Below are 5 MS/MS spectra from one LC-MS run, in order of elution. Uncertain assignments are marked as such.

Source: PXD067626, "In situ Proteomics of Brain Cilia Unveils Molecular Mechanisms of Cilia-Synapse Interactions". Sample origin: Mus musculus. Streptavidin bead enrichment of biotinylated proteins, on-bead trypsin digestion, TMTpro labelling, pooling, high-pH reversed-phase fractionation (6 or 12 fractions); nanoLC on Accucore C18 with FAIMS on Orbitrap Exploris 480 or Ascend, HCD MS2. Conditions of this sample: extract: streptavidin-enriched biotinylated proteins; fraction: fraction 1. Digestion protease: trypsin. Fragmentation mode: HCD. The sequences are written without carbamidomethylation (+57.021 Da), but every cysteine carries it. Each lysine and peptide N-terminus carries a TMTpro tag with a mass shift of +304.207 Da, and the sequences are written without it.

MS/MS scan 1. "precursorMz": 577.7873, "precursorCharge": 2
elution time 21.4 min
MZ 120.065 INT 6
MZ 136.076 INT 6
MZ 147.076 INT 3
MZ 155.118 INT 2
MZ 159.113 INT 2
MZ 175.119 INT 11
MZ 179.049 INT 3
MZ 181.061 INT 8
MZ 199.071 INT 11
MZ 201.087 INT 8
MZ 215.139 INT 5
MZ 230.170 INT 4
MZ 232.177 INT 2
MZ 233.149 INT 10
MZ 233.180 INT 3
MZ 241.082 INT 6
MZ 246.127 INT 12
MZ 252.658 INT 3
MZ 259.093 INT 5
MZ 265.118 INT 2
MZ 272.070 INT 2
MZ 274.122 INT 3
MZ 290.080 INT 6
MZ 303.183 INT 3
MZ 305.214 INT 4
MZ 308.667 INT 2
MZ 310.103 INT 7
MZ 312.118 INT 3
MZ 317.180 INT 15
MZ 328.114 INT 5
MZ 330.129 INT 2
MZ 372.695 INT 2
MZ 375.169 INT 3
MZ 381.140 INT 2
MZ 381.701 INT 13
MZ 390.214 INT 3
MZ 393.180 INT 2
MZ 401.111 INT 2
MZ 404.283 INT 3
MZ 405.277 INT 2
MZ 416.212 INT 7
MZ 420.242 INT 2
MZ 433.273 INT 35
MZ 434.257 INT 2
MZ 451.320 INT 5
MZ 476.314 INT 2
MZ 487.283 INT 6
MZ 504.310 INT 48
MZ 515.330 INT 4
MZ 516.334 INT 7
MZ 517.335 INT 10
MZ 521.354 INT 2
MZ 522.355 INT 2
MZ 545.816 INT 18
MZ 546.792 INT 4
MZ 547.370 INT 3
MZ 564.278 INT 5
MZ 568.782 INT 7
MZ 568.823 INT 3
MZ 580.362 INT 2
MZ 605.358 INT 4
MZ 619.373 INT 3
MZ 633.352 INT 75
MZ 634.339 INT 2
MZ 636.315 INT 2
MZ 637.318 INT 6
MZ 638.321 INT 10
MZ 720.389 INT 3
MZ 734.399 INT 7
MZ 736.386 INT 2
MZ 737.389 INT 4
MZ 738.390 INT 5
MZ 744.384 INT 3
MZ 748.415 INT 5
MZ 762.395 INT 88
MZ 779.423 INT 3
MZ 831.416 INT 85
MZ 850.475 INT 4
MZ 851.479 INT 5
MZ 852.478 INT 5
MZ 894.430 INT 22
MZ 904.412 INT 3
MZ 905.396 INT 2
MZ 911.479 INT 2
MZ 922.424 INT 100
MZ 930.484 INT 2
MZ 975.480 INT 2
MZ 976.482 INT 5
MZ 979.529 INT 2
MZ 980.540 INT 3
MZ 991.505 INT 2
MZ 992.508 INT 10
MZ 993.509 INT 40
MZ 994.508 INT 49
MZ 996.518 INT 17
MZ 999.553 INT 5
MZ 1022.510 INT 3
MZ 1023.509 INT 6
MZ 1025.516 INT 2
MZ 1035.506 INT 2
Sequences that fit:
- QAEECIT, near certain
Mods: only the fixed ones | Calculated monoisotopic mass: 1153.5610 Da | Order not shown by the fragments: none
Fragment annotation:
120.065: y1
201.087: internal AE
215.139: y2-H2O
233.149: y2
241.082: internal EE-H2O
246.127: internal CI-CO
259.093: internal EE
272.070: internal EC-H2O
274.122: internal CI
290.080: internal EC
305.214: cleaved tag
312.118: internal AEE-H2O
330.129: internal AEE
375.169: y3-H2O
393.180: y3
405.277: a1
433.273: b1
476.314: a2
487.283: b2-NH3
504.310: b2
568.782: precursor-H2O 2+
605.358: a3
633.352: b3
734.399: a4
744.384: b4-H2O
762.395: b4
894.430: a5
904.412: b5-H2O
905.396: b5-NH3
922.424: b5
1035.506: b6

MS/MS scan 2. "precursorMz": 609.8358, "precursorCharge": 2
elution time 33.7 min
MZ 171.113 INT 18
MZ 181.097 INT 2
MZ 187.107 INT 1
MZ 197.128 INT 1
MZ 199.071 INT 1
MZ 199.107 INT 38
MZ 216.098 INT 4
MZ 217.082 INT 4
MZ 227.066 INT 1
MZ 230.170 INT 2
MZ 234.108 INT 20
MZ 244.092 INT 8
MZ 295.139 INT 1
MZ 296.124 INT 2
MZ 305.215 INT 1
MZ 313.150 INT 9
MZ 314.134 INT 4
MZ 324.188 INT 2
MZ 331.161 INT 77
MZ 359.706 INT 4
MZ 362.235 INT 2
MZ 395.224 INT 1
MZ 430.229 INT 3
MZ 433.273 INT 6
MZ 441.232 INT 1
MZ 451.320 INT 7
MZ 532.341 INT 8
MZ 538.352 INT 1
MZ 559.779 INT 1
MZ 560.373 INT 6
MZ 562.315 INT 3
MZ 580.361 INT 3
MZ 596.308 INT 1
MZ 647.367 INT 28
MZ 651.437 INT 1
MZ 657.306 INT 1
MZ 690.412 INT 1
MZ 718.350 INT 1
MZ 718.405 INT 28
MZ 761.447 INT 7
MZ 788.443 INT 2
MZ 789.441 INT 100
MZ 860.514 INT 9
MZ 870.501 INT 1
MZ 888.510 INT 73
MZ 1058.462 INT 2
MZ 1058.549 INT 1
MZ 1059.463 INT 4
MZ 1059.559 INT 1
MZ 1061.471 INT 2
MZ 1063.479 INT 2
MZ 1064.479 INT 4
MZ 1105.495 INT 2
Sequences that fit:
- GAVDAAVPTN, near certain
Mods: only the fixed ones | Calculated monoisotopic mass: 1217.6577 Da | Order not shown by the fragments: T9-N10
Fragment annotation:
171.113: internal AV
181.097: internal PT-H2O
197.128: internal VP
199.107: internal PT
216.098: y2-H2O
217.082: y2-NH3
234.108: y2
305.215: cleaved tag
313.150: y3-H2O
314.134: y3-NH3
331.161: y3
362.235: b1
430.229: y4
433.273: b2
532.341: b3
647.367: b4
690.412: a5
718.405: b5
761.447: a6
789.441: b6
860.514: a7
870.501: b7-H2O
888.510: b7

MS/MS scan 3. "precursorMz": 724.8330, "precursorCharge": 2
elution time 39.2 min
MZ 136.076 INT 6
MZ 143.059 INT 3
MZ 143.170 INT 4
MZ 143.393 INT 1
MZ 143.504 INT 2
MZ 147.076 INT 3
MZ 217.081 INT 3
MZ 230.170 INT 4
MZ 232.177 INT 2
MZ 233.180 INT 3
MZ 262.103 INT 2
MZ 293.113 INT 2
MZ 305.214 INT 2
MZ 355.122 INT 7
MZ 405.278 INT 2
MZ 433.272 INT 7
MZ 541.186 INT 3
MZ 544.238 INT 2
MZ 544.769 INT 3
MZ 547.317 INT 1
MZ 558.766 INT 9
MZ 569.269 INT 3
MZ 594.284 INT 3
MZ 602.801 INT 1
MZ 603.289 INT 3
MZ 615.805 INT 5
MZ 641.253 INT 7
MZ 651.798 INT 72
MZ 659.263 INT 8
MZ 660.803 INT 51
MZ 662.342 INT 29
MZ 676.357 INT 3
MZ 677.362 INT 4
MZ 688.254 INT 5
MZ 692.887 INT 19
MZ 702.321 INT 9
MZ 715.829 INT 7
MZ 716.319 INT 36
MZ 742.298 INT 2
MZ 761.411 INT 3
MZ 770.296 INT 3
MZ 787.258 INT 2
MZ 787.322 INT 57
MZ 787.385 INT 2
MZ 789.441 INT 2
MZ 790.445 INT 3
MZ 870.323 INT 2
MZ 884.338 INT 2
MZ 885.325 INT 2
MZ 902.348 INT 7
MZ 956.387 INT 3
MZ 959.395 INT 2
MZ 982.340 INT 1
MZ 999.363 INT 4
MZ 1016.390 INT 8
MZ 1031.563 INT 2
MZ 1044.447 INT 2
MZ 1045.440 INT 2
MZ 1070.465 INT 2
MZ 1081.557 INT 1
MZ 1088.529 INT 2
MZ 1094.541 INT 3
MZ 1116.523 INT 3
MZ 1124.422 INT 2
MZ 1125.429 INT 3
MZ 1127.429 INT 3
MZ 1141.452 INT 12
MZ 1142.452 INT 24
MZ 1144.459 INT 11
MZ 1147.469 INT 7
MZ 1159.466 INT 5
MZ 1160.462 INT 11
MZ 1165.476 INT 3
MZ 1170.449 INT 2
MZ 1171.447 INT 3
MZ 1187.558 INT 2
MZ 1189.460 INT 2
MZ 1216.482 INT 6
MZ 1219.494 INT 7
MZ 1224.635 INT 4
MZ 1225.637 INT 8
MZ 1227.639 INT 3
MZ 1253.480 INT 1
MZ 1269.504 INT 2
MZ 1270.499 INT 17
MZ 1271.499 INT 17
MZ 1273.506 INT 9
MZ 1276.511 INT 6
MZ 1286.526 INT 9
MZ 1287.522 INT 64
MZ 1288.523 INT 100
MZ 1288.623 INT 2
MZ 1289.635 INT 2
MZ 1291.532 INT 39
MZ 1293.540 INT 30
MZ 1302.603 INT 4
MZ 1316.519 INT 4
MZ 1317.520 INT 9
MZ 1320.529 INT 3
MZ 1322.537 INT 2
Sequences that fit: unassigned

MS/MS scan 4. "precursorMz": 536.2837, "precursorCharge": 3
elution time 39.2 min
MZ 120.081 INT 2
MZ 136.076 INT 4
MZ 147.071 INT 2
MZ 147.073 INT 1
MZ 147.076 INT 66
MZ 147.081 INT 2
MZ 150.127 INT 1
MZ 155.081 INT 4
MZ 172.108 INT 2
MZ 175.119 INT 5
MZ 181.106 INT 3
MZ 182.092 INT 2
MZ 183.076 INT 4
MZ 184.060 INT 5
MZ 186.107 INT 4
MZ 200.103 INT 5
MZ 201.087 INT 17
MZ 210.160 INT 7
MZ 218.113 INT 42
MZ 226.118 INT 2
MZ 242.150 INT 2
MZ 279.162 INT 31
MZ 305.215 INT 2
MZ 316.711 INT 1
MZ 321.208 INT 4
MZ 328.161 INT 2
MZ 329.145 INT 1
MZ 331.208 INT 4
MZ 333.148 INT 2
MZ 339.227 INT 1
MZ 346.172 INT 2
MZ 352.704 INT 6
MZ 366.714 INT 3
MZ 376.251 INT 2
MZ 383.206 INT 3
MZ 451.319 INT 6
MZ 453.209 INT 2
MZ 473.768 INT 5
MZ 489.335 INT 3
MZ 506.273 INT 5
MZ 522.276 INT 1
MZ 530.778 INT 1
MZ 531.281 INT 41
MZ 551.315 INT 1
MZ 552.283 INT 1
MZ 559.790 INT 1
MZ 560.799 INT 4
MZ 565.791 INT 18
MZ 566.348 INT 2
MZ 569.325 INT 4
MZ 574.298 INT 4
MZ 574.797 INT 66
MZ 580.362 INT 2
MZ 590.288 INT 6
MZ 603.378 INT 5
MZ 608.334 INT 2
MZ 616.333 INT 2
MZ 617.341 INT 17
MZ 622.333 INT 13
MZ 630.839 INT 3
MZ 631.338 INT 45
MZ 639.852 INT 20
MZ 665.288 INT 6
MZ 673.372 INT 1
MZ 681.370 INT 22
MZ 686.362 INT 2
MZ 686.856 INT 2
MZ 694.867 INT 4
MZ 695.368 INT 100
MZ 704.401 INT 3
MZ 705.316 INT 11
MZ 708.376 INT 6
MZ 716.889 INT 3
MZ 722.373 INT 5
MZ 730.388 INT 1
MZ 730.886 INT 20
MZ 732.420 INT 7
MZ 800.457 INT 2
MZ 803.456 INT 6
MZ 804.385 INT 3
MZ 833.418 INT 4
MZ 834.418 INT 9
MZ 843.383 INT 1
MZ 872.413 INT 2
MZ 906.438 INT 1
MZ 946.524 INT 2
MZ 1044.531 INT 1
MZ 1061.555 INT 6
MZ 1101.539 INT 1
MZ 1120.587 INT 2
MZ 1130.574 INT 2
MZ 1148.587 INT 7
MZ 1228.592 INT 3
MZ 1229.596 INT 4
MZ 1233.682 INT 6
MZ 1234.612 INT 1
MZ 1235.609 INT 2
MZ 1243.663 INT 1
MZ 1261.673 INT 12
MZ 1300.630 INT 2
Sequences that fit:
- RQDLEDSLQAQ, near certain
Mods: only the fixed ones | Calculated monoisotopic mass: 1605.8283 Da | Order not shown by the fragments: R1-D3, L4-E5
Fragment annotation:
147.076: y1
200.103: y2-H2O
201.087: y2-NH3
218.113: y2
242.150: internal LQ
305.215: cleaved tag
328.161: y3-H2O
329.145: y3-NH3
346.172: y3
352.704: b3 2+
473.768: b5 2+
522.276: b6-H2O 2+
531.281: b6 2+
565.791: b7-H2O 2+
574.797: b7 2+
622.333: b8-H2O 2+
631.338: b8 2+
686.362: b9-H2O 2+
686.856: b9-NH3 2+
695.368: b9 2+
704.401: b3
722.373: b10-NH3 2+
730.886: b10 2+
800.457: b4-NH3
946.524: b5
1044.531: b6-NH3
1061.555: b6
1120.587: a7
1130.574: b7-H2O
1148.587: b7
1233.682: a8
1243.663: b8-H2O
1261.673: b8

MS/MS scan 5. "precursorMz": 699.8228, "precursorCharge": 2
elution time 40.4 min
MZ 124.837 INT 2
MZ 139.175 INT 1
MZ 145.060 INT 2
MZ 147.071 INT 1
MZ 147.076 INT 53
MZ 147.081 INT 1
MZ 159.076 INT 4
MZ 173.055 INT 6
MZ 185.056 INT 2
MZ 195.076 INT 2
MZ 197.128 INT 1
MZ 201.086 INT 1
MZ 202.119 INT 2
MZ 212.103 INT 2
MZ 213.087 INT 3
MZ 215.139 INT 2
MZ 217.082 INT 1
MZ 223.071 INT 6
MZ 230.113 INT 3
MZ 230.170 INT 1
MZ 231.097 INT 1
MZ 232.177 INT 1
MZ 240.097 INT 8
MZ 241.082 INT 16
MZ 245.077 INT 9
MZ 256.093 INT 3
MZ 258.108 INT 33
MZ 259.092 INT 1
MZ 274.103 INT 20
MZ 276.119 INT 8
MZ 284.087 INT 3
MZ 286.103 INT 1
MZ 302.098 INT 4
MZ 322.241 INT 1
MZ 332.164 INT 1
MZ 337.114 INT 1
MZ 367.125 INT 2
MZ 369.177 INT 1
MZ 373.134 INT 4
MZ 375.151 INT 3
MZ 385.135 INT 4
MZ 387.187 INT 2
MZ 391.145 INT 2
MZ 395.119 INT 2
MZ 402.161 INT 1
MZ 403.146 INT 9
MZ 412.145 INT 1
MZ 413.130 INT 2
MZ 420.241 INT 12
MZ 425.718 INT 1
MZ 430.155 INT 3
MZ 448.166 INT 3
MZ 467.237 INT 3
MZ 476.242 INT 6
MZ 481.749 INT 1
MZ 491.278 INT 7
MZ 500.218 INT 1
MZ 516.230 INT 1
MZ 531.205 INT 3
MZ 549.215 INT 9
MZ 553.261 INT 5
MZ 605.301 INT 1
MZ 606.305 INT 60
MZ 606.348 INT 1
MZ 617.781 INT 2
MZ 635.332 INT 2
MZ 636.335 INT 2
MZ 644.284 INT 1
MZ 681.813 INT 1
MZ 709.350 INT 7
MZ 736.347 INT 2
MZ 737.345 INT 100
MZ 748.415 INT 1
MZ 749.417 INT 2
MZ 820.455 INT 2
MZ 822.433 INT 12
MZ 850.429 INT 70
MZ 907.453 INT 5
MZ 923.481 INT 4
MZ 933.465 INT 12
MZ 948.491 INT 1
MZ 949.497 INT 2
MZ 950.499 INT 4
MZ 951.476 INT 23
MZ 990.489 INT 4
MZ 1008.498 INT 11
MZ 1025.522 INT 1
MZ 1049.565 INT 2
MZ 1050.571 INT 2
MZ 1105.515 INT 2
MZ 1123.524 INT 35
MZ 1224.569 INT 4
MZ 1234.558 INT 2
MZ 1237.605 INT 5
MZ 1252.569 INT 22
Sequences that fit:
- DADMLTGDEQ, near certain
Mods: only the fixed ones | Calculated monoisotopic mass: 1397.6305 Da | Order not shown by the fragments: none
Fragment annotation:
145.060: internal GD-CO
147.076: y1
159.076: internal TG
173.055: internal GD
197.128: internal LT-H2O
215.139: internal LT
217.082: internal DE-CO
245.077: internal DE
256.093: internal TGD-H2O
258.108: y2-H2O
259.092: y2-NH3
274.103: internal TGD
276.119: y2
284.087: internal GDE-H2O
302.098: internal GDE
373.134: y3-H2O
387.187: internal LTGD
391.145: y3
403.146: internal TGDE
420.241: b1
430.155: y4-H2O
448.166: y4
491.278: b2
531.205: y5-H2O
549.215: y5
606.305: b3
644.284: y6-H2O
709.350: a4
737.345: b4
822.433: a5
850.429: b5
923.481: a6
933.465: b6-H2O
951.476: b6
990.489: b7-H2O
1008.498: b7
1105.515: b8-H2O
1123.524: b8
1224.569: a9
1234.558: b9-H2O
1252.569: b9